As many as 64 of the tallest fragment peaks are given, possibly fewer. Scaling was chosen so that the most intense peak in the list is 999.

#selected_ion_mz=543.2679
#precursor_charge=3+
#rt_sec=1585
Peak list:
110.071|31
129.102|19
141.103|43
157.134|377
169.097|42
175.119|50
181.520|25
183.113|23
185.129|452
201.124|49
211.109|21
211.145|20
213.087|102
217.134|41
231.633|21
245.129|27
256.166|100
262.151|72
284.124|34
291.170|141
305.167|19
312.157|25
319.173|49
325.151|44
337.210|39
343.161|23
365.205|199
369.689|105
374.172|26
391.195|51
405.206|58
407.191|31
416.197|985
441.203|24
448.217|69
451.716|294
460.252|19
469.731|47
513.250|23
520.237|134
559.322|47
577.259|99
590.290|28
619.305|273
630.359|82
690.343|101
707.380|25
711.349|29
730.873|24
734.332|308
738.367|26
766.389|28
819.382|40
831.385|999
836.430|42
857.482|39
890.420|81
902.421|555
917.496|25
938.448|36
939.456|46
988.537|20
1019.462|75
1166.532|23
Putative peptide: RAHPFEAELEEGSR (firm)
Modifications: none
Intensity explained: 18%
Backbone bonds with an ion: 11 of 13
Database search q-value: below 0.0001
Protein match: Vacuolar proton translocating ATPase subunit, putative (TGME49_290720, S8F3H5)
Species: Toxoplasma gondii
Order taken from the database: R1-H3
Assigned peaks: 110.071 immonium H, 175.119 y1, 231.633 b4++, 262.151 y2, 305.167 b5++, 319.173 y3, 337.210 a3, 365.205 b3, 369.689 b6++, 405.206 b7++, 448.217 y4, 469.731 b8++, 577.259 y5, 690.343 y6, 738.367 b6, 819.382 y7, 890.420 y8, 938.448 b8, 1019.462 y9, 1166.532 y10
Another precursor seems to contribute: AIAPDVEESR, 2+, precursor 543.78. Ions: 185.129 b2, 256.166 b3, 391.195 y3, 520.237 y4, 619.305 y5, 734.332 y6, 831.385 y7, 902.421 y8

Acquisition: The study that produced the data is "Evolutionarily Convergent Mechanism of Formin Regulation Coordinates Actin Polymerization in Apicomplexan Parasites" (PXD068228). The biological material was derived from Toxoplasma gondii ME49. The study asks how formin 1 (FRM1) in Toxoplasma gondii is positioned at the parasite apex and regulated during the switch from intracellular replication to motility. Proteins bound to beads, likely co-purifying with FRM1, were identified by mass spectrometry; this revealed a complex with a protein methyltransferase. Sample details: strain: ME49; extract: in-gel tryptic digest. Cleaved with trypsin. Tandem mass spectra were obtained on Orbitrap Eclipse.